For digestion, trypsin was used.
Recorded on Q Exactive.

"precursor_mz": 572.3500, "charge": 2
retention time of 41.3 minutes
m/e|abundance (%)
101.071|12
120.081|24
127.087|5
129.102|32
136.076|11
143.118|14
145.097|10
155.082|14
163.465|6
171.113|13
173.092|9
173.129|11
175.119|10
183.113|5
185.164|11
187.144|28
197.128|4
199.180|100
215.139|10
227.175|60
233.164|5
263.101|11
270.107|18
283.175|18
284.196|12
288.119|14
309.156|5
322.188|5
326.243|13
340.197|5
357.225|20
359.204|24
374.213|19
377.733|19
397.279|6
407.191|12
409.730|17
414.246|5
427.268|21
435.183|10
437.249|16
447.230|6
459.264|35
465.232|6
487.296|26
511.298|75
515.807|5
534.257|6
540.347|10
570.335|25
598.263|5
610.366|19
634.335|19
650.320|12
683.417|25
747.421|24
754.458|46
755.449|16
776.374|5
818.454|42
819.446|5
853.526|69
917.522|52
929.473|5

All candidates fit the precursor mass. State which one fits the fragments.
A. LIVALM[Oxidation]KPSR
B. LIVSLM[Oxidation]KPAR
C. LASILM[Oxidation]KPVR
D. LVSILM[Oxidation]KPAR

A; LIVALM[Oxidation]KPSR. Count of matched b and y ions: 14 for A, 8 for B, 2 for C and 2 for D.

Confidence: firm
Fragment ions: [(199.180, "a2"), (853.526, "y8-CH4SO"), (227.175, "b2"), (917.522, "y8"), (754.458, "y7-CH4SO"), (818.454, "y7"), (459.264, "y8++"), (487.296, "y4"), (683.417, "y6-CH4SO"), (570.335, "y5-CH4SO"), (747.421, "y6"), (359.204, "y3"), (427.268, "y8-CH4SO++"), (377.733, "y7-CH4SO++"), (374.213, "y6++"), (634.335, "y5"), (409.730, "y7++"), (326.243, "b3"), (284.196, "IVA internal"), (175.119, "y1"), (540.347, "prec-CH4SO++"), (397.279, "b4"), (515.807, "y9++"), (309.156, "y5-NH3++")]